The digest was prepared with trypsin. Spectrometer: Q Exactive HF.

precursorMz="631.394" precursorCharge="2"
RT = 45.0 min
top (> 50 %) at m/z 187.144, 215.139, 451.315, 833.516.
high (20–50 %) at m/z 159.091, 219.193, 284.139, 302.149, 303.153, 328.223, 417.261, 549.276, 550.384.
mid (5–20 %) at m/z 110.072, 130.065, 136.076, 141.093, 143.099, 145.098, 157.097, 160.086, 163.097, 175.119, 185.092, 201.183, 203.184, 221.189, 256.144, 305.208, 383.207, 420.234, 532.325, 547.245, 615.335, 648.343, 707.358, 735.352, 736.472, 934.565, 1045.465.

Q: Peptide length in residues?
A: 8 residues.

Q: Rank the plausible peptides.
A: {"TILTPWVK(itraq8)": "very high"}

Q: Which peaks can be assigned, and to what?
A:
W immonium	159.091
a2	187.144
b2	215.139
internal PW-CO	256.144
internal PW	284.139
b3	328.223
internal PWV	383.207
y4(2+)	417.261
y1	451.315
y2	550.384
y3	736.472
y4	833.516
y5	934.565

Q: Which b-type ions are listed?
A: b2 and b3.